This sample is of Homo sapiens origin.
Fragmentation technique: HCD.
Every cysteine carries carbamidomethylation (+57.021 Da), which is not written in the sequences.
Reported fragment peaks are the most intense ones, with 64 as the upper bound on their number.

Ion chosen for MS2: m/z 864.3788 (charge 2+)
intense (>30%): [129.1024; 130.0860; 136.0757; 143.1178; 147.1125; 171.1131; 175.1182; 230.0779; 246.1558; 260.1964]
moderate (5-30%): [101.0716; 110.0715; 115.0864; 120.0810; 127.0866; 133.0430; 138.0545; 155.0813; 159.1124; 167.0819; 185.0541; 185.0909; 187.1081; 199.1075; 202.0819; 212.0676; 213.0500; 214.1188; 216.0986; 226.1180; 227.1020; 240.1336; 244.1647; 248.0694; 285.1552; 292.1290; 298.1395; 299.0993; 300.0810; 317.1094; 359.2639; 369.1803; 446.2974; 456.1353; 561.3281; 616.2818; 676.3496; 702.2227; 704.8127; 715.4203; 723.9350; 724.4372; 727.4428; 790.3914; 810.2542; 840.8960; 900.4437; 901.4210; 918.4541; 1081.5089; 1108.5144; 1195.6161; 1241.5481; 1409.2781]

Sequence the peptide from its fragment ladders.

Neutral precursor mass: 1726.743 Da, from m/z 864.3788 at charge 2+.

In the y series, reading runs from the C-terminus and begins at water plus a proton (19.018):
y1 147.1125: +128.0947 = K
y2 260.1964: +113.0839 = L/I
y3 359.2639: +99.0675 = V
y4 446.2974: +87.0335 = S
y5 561.3281: +115.0307 = D
y6 676.3496: +115.0215 = D
y7 790.3914: +114.0418 = N
y8 918.4541: +128.0627 = Q
y9 1081.5089: +163.0548 = Y
y10 1241.5481: +160.0392 = C(+57.02)
Remaining mass between the last y ion and MH+: 486.20 = an unassigned stretch

Reading the b ions from the N-terminus, with a proton (1.007) as the start:
b2 171.1131: +170.1058 = perhaps A + V, or G + L/I (order unknown)
b3 285.1552: +114.0421 = N

From b 285.1552, y 1241.5481 and the neutral mass: 202.05 = perhaps D + S (order unknown)

Reading, N- to C-terminus: <170.1058>N<202.05>CYQNDDSVLK (unresolved stretches are given as masses). Mass does not tell L from I, so L stands for either.

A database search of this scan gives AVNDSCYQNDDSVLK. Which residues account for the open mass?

170.1058 = AV (calculated 170.106)
202.05 = DS (calculated 202.059)
The peptide's calculated mass is 1726.747 Da.

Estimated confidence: near certain, 99%
Ions assigned: 101.0716: Q immonium; 129.1024: y1-H2O; 130.0860: y1-NH3; 133.0430: C(cam) immonium; 136.0757: Y immonium; 143.1178: a2; 147.1125: y1; 159.1124: internal SV-CO; 171.1131: b2; 187.1081: internal SV; 202.0819: internal ND-CO; 214.1188: internal VN; 230.0779: internal ND; 248.0694: internal SC; 260.1964: y2; 285.1552: b3; 292.1290: internal YQ; 299.0993: internal NDS-H2O; 317.1094: internal NDS; 359.2639: y3; 446.2974: y4; 561.3281: y5; 676.3496: y6; 790.3914: y7; 900.4437: y8-H2O; 901.4210: y8-NH3; 918.4541: y8; 1081.5089: y9; 1241.5481: y10